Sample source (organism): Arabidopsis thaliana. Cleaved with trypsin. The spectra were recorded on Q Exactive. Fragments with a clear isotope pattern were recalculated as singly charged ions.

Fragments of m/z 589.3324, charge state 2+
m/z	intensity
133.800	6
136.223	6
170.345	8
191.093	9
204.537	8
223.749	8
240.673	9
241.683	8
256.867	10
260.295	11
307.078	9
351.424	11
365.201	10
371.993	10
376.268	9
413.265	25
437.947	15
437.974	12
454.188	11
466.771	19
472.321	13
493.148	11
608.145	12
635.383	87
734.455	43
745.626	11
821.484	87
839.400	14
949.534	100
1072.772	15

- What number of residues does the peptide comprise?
  The peptide has 10 residues.

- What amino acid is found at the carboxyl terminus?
  R, that is, arginine.

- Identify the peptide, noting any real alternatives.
    VEQSVYALLR (0.99)

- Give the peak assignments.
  {"472.321": "y4", "635.383": "y5", "734.455": "y6", "821.484": "y7", "949.534": "y8"}

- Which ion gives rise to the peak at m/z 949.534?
  The ion at m/z 949.534 is y8, corresponding to the last 8 residues (QSVYALLR), charge 1+.